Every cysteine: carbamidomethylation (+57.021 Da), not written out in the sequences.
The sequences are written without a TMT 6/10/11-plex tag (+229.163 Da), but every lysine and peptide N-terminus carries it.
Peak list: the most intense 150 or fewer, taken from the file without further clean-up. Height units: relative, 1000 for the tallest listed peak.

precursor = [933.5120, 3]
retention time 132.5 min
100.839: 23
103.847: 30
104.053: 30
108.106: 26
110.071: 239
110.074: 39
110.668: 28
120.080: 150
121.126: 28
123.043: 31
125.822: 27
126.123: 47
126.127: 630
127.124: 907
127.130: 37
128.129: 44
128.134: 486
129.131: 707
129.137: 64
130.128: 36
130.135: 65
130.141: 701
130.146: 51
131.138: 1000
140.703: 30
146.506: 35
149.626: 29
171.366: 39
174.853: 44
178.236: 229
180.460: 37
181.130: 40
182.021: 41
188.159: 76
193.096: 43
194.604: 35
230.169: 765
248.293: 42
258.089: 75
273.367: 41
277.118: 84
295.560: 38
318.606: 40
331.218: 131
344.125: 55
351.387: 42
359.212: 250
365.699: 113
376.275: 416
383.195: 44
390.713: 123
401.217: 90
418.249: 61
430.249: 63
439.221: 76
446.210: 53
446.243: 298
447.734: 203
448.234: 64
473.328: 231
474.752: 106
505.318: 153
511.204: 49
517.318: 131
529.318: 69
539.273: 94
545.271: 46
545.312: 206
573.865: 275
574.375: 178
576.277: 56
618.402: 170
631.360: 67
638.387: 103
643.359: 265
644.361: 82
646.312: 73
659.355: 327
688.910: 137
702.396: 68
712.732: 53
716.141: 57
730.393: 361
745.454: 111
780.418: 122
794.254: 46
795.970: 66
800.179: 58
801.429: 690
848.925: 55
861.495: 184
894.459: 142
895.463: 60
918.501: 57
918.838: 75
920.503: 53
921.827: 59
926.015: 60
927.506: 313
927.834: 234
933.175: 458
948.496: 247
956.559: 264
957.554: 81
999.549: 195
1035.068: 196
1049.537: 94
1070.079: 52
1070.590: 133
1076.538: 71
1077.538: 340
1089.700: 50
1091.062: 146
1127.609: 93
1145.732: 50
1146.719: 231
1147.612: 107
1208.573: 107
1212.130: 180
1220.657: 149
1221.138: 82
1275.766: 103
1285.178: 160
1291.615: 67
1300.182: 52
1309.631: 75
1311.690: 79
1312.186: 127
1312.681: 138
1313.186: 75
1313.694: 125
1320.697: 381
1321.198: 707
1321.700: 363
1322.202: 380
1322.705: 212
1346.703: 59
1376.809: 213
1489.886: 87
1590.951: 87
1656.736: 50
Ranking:
* ESVNAAFEMTLTEGNKLEK (confidence 99%)
Modified residues: only the fixed ones; Matched intensity: 62%; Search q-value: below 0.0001; Protein: Enoyl-CoA hydratase, mitochondrial (A0ABI7X9J1); Location: 466-484; Organism: Felis catus; Measured neutral mass: 2797.514 Da; Order taken from the database: N15-K16
Fragment annotation: 376.275 = y1+, 505.318 = y2+, 618.402 = y3+, 1089.700 = y5+, 1146.719 = y6+, 573.865 = y6++, 1275.766 = y7+, 638.387 = y7++, 1376.809 = y8+, 688.910 = y8++, 1489.886 = y9+, 745.454 = y9++, 1590.951 = y10+, 795.970 = y10++, 861.495 = y11++, 926.015 = y12++, 999.549 = y13++, 1035.068 = y14++, 1070.590 = y15++, 1127.609 = y16++, 1220.657 = y18++, 359.212 = b1+, 446.243 = b2+, 545.312 = b3+, 659.355 = b4+, 730.393 = b5+, 801.429 = b6+, 948.496 = b7+, 1077.538 = b8+, 1208.573 = b9+, 1309.631 = b10+, 1091.062 = b16++, 1147.612 = b17++, 1212.130 = b18++, 1291.615 = b10-H2O+, 331.218 = a1+, 418.249 = a2+, 517.318 = a3+, 631.360 = a4+, 702.396 = a5+, 920.503 = a7+, 927.506 = precursor-H2O+++, 277.118 = internal FE, 104.053 = M immonium, 120.080 = F immonium, 230.169 = whole tag, 126.123 = tag reporter, 126.127 = tag reporter, 127.124 = tag reporter, 127.130 = tag reporter, 128.129 = tag reporter, 128.134 = tag reporter, 129.131 = tag reporter, 129.137 = tag reporter, 130.128 = tag reporter, 130.135 = tag reporter, 130.141 = tag reporter, 130.146 = tag reporter, 131.138 = tag reporter, 927.834 = precursor-H2O+++ 13C

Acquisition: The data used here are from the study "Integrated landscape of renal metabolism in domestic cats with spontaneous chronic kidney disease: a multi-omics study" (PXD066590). Derived from Felis catus. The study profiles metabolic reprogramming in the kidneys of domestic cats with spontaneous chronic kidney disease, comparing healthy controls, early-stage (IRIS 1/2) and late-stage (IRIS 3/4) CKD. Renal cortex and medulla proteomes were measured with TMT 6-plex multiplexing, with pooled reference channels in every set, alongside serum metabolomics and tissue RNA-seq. Conditions of this sample: material: kidney cortex. Peptides were produced with trypsin as the protease. Spectra from Orbitrap Fusion Lumos.